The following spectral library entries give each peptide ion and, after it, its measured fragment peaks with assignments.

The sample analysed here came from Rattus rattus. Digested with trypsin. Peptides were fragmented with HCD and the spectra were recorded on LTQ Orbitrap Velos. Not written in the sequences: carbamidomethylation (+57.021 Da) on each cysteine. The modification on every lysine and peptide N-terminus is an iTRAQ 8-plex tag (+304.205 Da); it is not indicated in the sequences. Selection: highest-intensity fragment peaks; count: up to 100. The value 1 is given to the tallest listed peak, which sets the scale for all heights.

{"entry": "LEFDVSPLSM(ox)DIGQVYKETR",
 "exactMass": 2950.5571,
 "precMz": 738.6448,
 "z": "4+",
 "Mz": [102.055,136.076,139.087,141.094,143.101,145.103,145.108,147.109,149.116,154.051,157.097,159.105,161.111,171.077,175.119,183.149,185.092,187.108,201.124,201.184,203.183,205.190,211.144,219.194,221.194,223.200,235.074,259.109,263.070,263.102,276.167,280.165,284.123,286.104,298.176,299.173,302.134,305.209,350.102,374.136,376.152,390.299,392.147,404.278,405.210,418.294,429.089,435.193,445.120,447.097,451.315,463.183,489.265,496.241,498.269,500.789,519.340,546.339,547.337,550.328,560.239,605.837,614.353,628.719,642.862,647.009,653.015,666.407,694.405,699.405,756.917,791.416,798.440,808.429,809.432,830.440,830.940,832.949,833.437,837.507,841.952,873.952,874.454,880.506,898.497,908.500,930.489,938.013,947.023,977.523,990.540,991.029,995.532,1000.570,1022.542,1066.537,1093.593,1099.641,1284.718,1378.698],
 "intensity": [0.03,0.06,0.03,0.04,0.05,0.05,0.05,0.04,0.02,0.02,0.06,0.02,0.02,0.03,0.10,0.27,0.05,0.07,0.05,0.16,0.08,0.03,0.10,0.12,0.07,0.03,0.04,0.02,0.03,0.11,0.17,0.04,0.03,0.03,0.09,0.02,0.02,0.07,0.09,0.04,0.02,0.04,0.03,0.02,0.07,0.33,0.15,0.03,1.00,0.03,0.08,0.02,0.03,0.03,0.05,0.06,0.05,0.02,0.43,0.05,0.07,0.02,0.03,0.02,0.23,0.02,0.04,0.03,0.13,0.19,0.10,0.02,0.07,0.04,0.91,0.03,0.04,0.03,0.02,0.04,0.25,0.10,0.11,0.04,0.07,0.19,0.03,0.02,0.11,0.21,0.03,0.02,0.16,0.11,0.02,0.02,0.02,0.06,0.12,0.02],
 "assignment": ["immonium E","immonium Y","","","","","","","","","internal-SP-CO","","","","y1","internal-PL-CO","internal-SP","internal-VS","internal-LS","","","","internal-PL","","","","internal-SM(ox)","","internal-M(ox)D","internal-FD","y2","internal-SPL-H2O","internal-DVS-H2O","","internal-SPL","internal-IGQ","internal-DVS","cleaved tag","internal-SM(ox)D","internal-EFD-H2O","internal-M(ox)DI","a1","internal-EFD","","y3","b1","","","","","","internal-LSM(ox)D","","","","y5 2+","a2","","b2","y6 2+","internal-PLSM(ox)D","y7-NH3 2+","y7 2+","","y8 2+","","y14 3+","a3","b3","y9 2+","y10 2+","b4-H2O","y11-CH4SO 2+","","b4","y11 2+","y11 2+ iso1","","","y4","y12-CH4SO 2+","y12 2+","y12 2+ iso1","a5","y13-CH4SO 2+","b5","y13 2+","","","b6-H2O","y15-CH4SO 2+","y15-CH4SO 2+ iso1","b6","y5","y15 2+","","","y6","y8",""]}
Probability correct: 0.99

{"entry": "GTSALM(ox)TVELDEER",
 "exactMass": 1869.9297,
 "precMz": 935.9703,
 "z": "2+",
 "Mz": [102.055,103.088,110.072,112.087,130.098,139.087,141.094,143.101,145.102,147.109,154.061,155.118,157.098,157.133,158.092,159.076,159.104,161.111,163.111,165.118,167.081,171.077,172.072,173.128,175.119,181.097,183.113,185.092,185.129,195.076,197.129,201.123,201.184,203.184,205.190,210.087,213.087,215.140,216.098,217.082,219.195,221.195,224.104,225.123,226.118,227.102,228.097,229.117,231.096,241.082,242.113,245.077,246.126,246.157,252.097,266.150,269.124,280.165,286.123,287.135,299.134,304.161,304.225,305.209,310.104,312.109,314.118,328.111,332.128,340.151,358.167,362.231,374.118,380.157,381.142,385.154,398.166,403.164,415.194,419.253,429.089,433.204,434.246,435.287,445.120,445.273,463.279,482.227,522.317,531.203,532.300,548.233,550.310,593.354,603.338,621.348,661.316,706.434,734.432,889.426],
 "intensity": [0.11,0.04,0.05,0.14,0.06,0.06,0.13,0.12,0.11,0.08,0.06,0.04,0.09,0.04,0.41,0.08,0.10,0.11,0.09,0.05,0.06,0.06,0.04,0.13,0.88,0.04,0.06,0.10,0.04,0.04,0.10,0.17,0.44,0.25,0.11,0.08,0.07,0.06,0.04,0.08,0.06,0.04,0.04,0.08,0.05,0.07,0.05,0.19,0.06,0.08,0.05,0.17,0.04,0.05,0.06,0.09,0.16,0.04,0.04,0.11,0.05,0.50,0.05,0.04,0.04,0.05,0.10,0.04,0.07,0.06,0.06,0.32,0.04,0.05,0.04,0.07,0.08,0.06,0.10,0.05,0.20,0.39,0.07,0.05,1.00,0.09,0.10,0.04,0.09,0.05,0.13,0.04,0.18,0.11,0.09,0.21,0.08,0.04,0.07,0.12],
 "assignment": ["immonium E","","","immonium R-NH3","","","","","","","","","","","y1-NH3","","","","","","","","","","y1","","","","","","","","","","","","","","","","","","","","","","","","","","","","","","","","","","","y2-NH3","","y2","","cleaved tag","","","","","","internal-ELD-H2O","internal-ELD","b1","internal-DEE","","","","","","y3-H2O","","","y3","","a2","","b2-H2O","b2","","a3","y4-NH3","b3-H2O","y4","b3","a4","b4-H2O","b4","y5","a5","b5","y7"]}
Probability correct: 0.99

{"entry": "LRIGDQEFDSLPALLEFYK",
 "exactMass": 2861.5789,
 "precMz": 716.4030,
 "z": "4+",
 "Mz": [102.055,129.102,136.076,139.087,141.102,143.101,145.102,147.110,149.117,163.111,169.097,188.110,199.181,201.184,203.183,205.190,211.144,215.139,219.194,221.194,223.201,227.175,231.112,233.132,243.134,249.123,254.186,281.149,282.181,283.144,305.210,307.693,332.125,356.218,367.270,380.199,388.283,395.264,396.195,404.278,418.294,429.088,430.267,445.120,450.314,451.315,461.300,483.252,489.255,494.296,524.306,544.820,558.818,574.395,611.346,613.365,614.378,618.356,632.348,640.865,672.297,680.861,682.371,689.374,689.866,710.872,711.386,718.375,719.384,723.873,724.377,732.885,733.382,761.447,766.919,771.910,774.915,775.420,775.925,780.415,780.918,789.419,789.923,795.452,838.450,859.528,859.974,864.955,872.478,873.969,890.489,930.513,1003.574,1010.543,1074.511,1116.639,1378.721,1447.765,1465.754,1578.832],
 "intensity": [0.03,0.02,0.17,0.01,0.15,0.05,0.06,0.04,0.02,0.02,0.32,0.02,0.06,0.18,0.10,0.05,0.01,0.05,0.13,0.08,0.04,0.04,0.03,0.02,0.10,0.04,0.03,0.02,0.18,0.06,0.07,0.03,0.02,0.02,0.02,0.02,0.02,0.02,0.03,0.03,0.05,0.03,0.11,0.15,0.03,0.55,0.01,0.01,0.02,0.06,0.03,0.04,0.23,0.02,0.02,0.02,0.47,0.03,0.13,0.04,0.02,0.03,0.06,0.04,0.73,0.02,0.02,0.03,0.08,0.03,0.79,0.05,1.00,0.27,0.10,0.02,0.02,0.02,0.18,0.02,0.53,0.02,0.52,0.03,0.11,0.15,0.02,0.02,0.05,0.25,0.16,0.02,0.06,0.03,0.02,0.05,0.03,0.02,0.02,0.02],
 "assignment": ["immonium E","","immonium Y","","internal-PA-CO","","","","","","internal-PA","","internal-LL-CO","","","","internal-LP","internal-LE-CO","","","","internal-LL","","","internal-LE","","","","internal-LPA","","cleaved tag","y2 2+","","internal-LLE","","","","internal-LPAL","","","b1","","b5 2+","","","y1","","","","b6 2+","internal-PALLE","","b7 2+","b2","","","y2","","b8 2+","","","b9-H2O 2+","","","b9 2+","","","","","","b10-H2O 2+","","b10 2+","y3","","","","","","","b11-H2O 2+","","b11 2+","","b12 2+","b5","","b13-H2O 2+","y4-H2O","b13 2+","y4","b14 2+","y5","","","b7","b9","","b10","b11"]}
Probability correct: 0.99

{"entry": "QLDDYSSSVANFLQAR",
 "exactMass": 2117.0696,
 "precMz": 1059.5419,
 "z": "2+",
 "Mz": [101.071,104.053,110.072,112.087,122.063,130.098,136.076,139.087,141.094,143.101,145.102,147.109,149.116,157.098,158.092,159.104,161.111,163.111,165.118,175.119,182.092,186.087,187.108,188.152,190.152,197.129,201.184,203.184,205.191,215.085,219.195,221.194,225.124,226.082,229.131,233.095,233.165,234.124,242.150,244.093,246.156,251.103,256.129,261.159,262.119,279.098,283.148,285.156,288.135,297.156,300.175,304.226,305.209,311.142,322.236,327.167,328.170,333.156,339.178,340.161,343.162,344.145,348.120,357.189,374.214,375.202,389.218,394.124,401.218,405.273,420.237,429.089,432.262,433.268,443.196,445.120,445.247,453.249,454.197,455.177,463.147,470.278,487.299,513.754,518.357,546.352,558.223,634.367,661.379,731.384,748.411,759.382,776.407,819.448,918.519,939.472,1005.550,1092.584,1179.617,1182.554],
 "intensity": [0.04,0.04,0.04,0.05,0.07,0.03,0.25,0.10,0.16,0.16,0.16,0.14,0.08,0.04,0.17,0.08,0.08,0.07,0.04,0.43,0.03,0.10,0.04,0.03,0.03,0.04,0.38,0.24,0.13,0.05,0.10,0.06,0.05,0.04,0.06,0.06,0.05,0.08,0.08,0.04,0.10,0.08,0.03,0.03,0.08,0.03,0.05,0.04,0.04,0.04,0.03,0.10,0.11,0.03,0.11,0.03,0.07,0.12,0.07,0.06,0.03,0.06,0.05,0.09,0.09,0.07,0.04,0.04,0.04,0.18,0.04,0.08,0.04,1.00,0.03,0.40,0.09,0.03,0.03,0.08,0.03,0.03,0.10,0.04,0.06,0.10,0.05,0.08,0.15,0.07,0.07,0.03,0.26,0.11,0.05,0.07,0.05,0.04,0.04,0.03],
 "assignment": ["immonium Q","","","immonium R-NH3","","","immonium Y","","","","","","","","y1-NH3","","","","","y1","","internal-AN","internal-SV","","","","","","","","","","","","y2-NH3","internal-YS-H2O","internal-FL-CO","internal-NF-CO","internal-LQ","","y2","internal-YS","","internal-FL","internal-NF","internal-DY","","internal-VAN","","","","","cleaved tag","","","","","internal-ANF","","","","internal-LDD","","y3-NH3","y3","internal-NFL","internal-FLQ","internal-DDY","","a1","","","","b1","","","","","","","","y4-NH3","y4","","a2","b2","","y5","b3","y6-NH3","y6","b4-NH3","b4","y7","y8","b5","y9","y10","y11","b8-H2O"]}
Probability correct: 0.99

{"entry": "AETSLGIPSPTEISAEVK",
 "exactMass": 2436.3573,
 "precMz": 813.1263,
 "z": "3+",
 "Mz": [102.055,110.071,129.103,131.082,139.087,141.094,143.101,143.116,145.108,147.109,149.117,157.097,159.076,159.104,167.082,171.113,175.119,181.097,183.113,185.092,188.111,195.077,197.128,199.108,201.087,201.124,201.184,203.183,205.190,213.086,215.124,215.136,219.194,221.194,223.201,231.097,233.131,241.081,250.120,268.129,278.115,282.146,284.124,288.120,296.124,300.155,305.210,310.140,328.151,329.176,338.183,348.253,365.182,376.246,383.191,387.187,394.726,395.224,397.173,407.157,413.237,415.182,425.165,429.089,441.234,445.120,450.198,451.315,466.230,477.295,494.224,505.289,510.258,512.233,528.266,550.383,562.306,588.325,606.336,625.317,649.346,657.352,661.421,665.375,675.358,679.425,693.369,750.463,778.462,788.443,806.453,819.478,835.481,837.495,845.464,862.490,863.474,948.564,976.559,1160.632],
 "intensity": [0.03,0.03,0.03,0.03,0.06,0.09,0.08,0.03,0.10,0.11,0.04,0.14,0.05,0.03,0.09,0.13,0.05,0.25,0.04,0.16,0.03,0.03,0.03,0.17,0.03,0.04,0.31,0.20,0.10,0.04,0.03,0.03,0.19,0.10,0.07,0.05,0.05,0.04,0.03,0.06,0.05,0.05,0.03,0.08,0.03,0.03,0.08,0.32,0.30,0.06,0.04,0.03,0.09,0.35,0.05,0.03,0.02,0.02,0.05,0.03,0.05,0.05,0.03,0.13,0.07,0.81,0.03,0.47,0.03,0.05,0.07,0.33,0.03,0.07,0.03,0.24,0.04,0.07,0.19,0.03,0.04,0.05,0.03,0.06,0.23,0.09,0.30,0.10,0.10,0.14,0.19,0.03,0.03,0.21,0.08,0.04,1.00,0.12,0.31,0.02],
 "assignment": ["immonium E","","","internal-SA-CO","","","","internal-LG-CO","","","","internal-PS-CO","internal-SA","","internal-PS-H2O","internal-LG","","internal-PT-H2O","internal-SL-H2O","internal-PS","","","","internal-PT","internal-AE","internal-SL","","","","internal-ET-H2O","","","","","","internal-ET","","","","","","internal-PSP","","internal-SAE","","internal-AEV","cleaved tag","internal-PTE-H2O","internal-PTE","","","a1","","b1","internal-PSPT","internal-SAEV","","internal-IPSP","","","","internal-SPTE","","","internal-PTEI","","","y1","","a2","","b2","","internal-PSPTE","internal-PTEIS","y2","","b3-H2O","b3","internal-PSPTEI","","","y3-H2O","a4","b4-H2O","y3","b4","y4","a5","b5-H2O","b5","y5-H2O","a6","y5","b6-H2O","","b6","a7","b7","b9"]}
Probability correct: 0.99

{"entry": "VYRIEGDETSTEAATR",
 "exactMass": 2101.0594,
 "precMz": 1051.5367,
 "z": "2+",
 "Mz": [100.051,101.087,102.055,112.087,125.071,130.097,136.076,139.086,140.071,141.094,143.082,143.101,144.077,145.103,147.110,149.117,153.065,155.082,157.108,158.092,159.104,161.092,161.111,163.111,171.077,173.056,173.092,175.119,183.076,185.092,187.071,189.086,198.123,199.106,201.087,201.184,203.103,203.183,205.190,213.087,216.136,219.194,221.196,224.102,225.171,226.118,231.097,235.143,241.130,243.132,245.077,254.114,259.140,263.138,269.125,272.125,276.167,278.149,282.108,284.088,284.122,300.118,302.099,302.135,303.145,304.226,305.209,312.169,318.131,321.162,330.177,347.202,362.225,376.282,383.159,385.136,402.214,403.151,404.278,418.241,419.237,429.089,445.120,445.267,469.285,488.232,539.348,554.254,566.354,567.338,569.312,584.369,619.836,675.360,681.406,706.418,723.446,833.413,1137.628,1508.216],
 "intensity": [0.04,0.03,0.07,0.08,0.02,0.04,0.18,0.04,0.02,0.09,0.05,0.08,0.06,0.09,0.07,0.04,0.03,0.03,0.02,0.22,0.05,0.02,0.03,0.04,0.07,0.04,0.10,0.34,0.02,0.05,0.02,0.02,0.02,0.03,0.05,0.10,0.04,0.04,0.02,0.07,0.03,0.03,0.02,0.03,0.07,0.03,0.10,0.02,0.03,0.03,0.05,0.04,0.10,0.03,0.02,0.03,0.05,0.02,0.03,0.06,0.02,0.05,0.05,0.05,0.16,0.10,0.08,0.02,0.02,0.03,0.04,0.02,0.03,0.08,0.02,0.02,0.03,0.02,0.33,0.13,0.02,0.15,1.00,0.39,0.03,0.04,0.02,0.03,0.03,0.04,0.12,0.04,0.02,0.02,0.02,0.11,0.02,0.03,0.03,0.02],
 "assignment": ["","","immonium E","immonium R-NH3","","","immonium Y","","","","","","","","","","","","y1-H2O","y1-NH3","","","","","","","","y1","","","","","","","","","","","","","","","","","","","","","","","","internal-EAA-H2O","y2-NH3","","","internal-EAA","y2","","","internal-EGD-H2O","internal-TEA-H2O","internal-ETS-H2O","internal-EGD","internal-TEA","","","cleaved tag","","internal-ETS","","y3-NH3","y3","","a1","","","","internal-GDET","b1","y4","y4 iso1","","","","","","a2","","","b2","","","","b9-H2O 2+","","b3-NH3","b3","","b7",""]}
Probability correct: 0.99